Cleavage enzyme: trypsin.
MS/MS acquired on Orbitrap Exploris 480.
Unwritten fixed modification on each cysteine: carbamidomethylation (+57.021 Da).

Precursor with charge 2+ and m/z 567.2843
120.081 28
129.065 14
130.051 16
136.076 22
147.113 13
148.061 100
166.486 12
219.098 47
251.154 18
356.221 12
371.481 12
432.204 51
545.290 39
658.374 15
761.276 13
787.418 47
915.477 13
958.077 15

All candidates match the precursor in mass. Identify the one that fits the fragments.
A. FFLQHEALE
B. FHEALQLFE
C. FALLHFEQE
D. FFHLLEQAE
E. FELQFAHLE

Option D.

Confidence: secure
Ions assigned: 148.061 (y1), 432.204 (b3), 219.098 (y2), 787.418 (b6), 545.290 (b4), 120.081 (immonium F), 130.051 (y1-H2O), 658.374 (b5), 915.477 (b7), 356.221 (internal LLE)